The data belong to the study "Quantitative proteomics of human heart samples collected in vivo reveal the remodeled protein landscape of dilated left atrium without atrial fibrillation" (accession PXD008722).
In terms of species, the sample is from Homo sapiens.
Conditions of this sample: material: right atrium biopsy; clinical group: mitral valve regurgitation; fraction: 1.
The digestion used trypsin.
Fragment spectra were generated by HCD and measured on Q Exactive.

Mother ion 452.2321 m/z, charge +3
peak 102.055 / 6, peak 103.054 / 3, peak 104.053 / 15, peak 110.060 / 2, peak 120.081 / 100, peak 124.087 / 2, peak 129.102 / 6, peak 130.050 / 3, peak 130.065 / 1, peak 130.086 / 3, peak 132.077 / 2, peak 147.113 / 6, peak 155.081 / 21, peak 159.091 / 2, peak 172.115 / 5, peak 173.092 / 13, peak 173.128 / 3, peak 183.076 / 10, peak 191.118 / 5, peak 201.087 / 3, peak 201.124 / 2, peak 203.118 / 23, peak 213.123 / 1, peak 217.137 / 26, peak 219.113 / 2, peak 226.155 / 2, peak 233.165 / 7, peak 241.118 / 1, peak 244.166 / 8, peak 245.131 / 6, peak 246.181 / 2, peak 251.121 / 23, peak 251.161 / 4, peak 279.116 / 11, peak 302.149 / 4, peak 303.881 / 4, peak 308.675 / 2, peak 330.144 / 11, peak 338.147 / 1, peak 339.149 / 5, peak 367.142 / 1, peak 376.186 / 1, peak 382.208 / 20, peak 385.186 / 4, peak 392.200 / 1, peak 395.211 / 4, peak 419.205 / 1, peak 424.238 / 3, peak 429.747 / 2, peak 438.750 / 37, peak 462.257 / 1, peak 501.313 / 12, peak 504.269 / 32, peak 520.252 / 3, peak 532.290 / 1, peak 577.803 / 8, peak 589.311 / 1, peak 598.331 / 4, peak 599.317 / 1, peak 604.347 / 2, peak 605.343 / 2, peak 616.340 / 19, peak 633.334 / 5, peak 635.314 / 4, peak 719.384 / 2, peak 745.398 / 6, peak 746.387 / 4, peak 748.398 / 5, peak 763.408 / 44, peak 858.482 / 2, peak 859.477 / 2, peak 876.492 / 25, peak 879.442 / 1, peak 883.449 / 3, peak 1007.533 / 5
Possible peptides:
  EAFMLFDRTPK (secure, 99%)
PTMs: none
Monoisotopic mass: 1353.6751 Da
Matched intensity: 78%
Bonds covered: 8 of 10
Source protein: Myosin light chain 3 (MYL3, P08590)
Residues: 56-66
Organism: Homo sapiens
Observed mass: 1353.674 Da
Residues the ladder does not order: E1-A2, R8-T9
Ion assignments: y1 at 147.113 | y2 at 244.166 | y4 at 501.313 | y4++ at 251.161 | y5 at 616.340 | y5++ at 308.675 | y6 at 763.408 | y6++ at 382.208 | y7 at 876.492 | y7++ at 438.750 | y8 at 1007.533 | y8++ at 504.269 | y9++ at 577.803 | b2 at 201.087 | y1-H2O at 129.102 | y1-NH3 at 130.086 | y2-H2O at 226.155 | y5-H2O at 598.331 | y5-NH3 at 599.317 | y6-H2O at 745.398 | y6-NH3 at 746.387 | y7-H2O at 858.482 | y7-H2O++ at 429.747 | b2-H2O at 183.076 | b3-H2O at 330.144 | a1 at 102.055 | a2 at 173.092 | int(AF-CO) at 191.118 | int(ML-CO) at 217.137 | int(AF) at 219.113 | int(ML) at 245.131 | int(FM-CO) at 251.121 | int(FM) at 279.116 | int(LFD) at 376.186 | int(FML) at 392.200 | int(FDR) at 419.205 | int(FDRT) at 520.252 | int(LFDR) at 532.290 | Imm-M at 104.053 | Imm-F at 120.081